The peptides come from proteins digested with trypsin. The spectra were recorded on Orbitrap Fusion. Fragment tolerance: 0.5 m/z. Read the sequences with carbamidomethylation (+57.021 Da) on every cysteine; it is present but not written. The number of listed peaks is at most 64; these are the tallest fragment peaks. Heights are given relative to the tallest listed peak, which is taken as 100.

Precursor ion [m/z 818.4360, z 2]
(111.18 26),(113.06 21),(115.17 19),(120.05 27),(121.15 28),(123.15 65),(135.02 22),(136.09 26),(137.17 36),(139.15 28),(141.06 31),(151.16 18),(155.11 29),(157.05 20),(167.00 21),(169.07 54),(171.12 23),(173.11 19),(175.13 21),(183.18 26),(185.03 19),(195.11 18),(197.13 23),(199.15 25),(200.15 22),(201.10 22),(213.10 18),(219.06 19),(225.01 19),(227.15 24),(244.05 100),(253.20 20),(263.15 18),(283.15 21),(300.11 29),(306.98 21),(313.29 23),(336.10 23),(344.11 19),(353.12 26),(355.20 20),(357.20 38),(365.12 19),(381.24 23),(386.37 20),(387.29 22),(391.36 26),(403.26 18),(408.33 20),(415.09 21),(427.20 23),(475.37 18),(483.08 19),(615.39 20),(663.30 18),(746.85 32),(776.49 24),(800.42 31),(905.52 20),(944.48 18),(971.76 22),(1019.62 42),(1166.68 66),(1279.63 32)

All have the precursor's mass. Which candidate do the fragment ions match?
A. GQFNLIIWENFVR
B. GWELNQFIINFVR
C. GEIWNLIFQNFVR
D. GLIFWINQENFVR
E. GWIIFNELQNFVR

E, peptide GWIIFNELQNFVR.

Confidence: almost certain, 99%
Marked peaks: 175.13 = y1, 663.30 = y5, 776.49 = y6, 905.52 = y7, 1019.62 = y8, 1166.68 = y9, 1279.63 = y10, 244.05 = b2, 357.20 = b3, 157.05 = y1-H2O, 403.26 = y3-H2O, 120.05 = Imm-F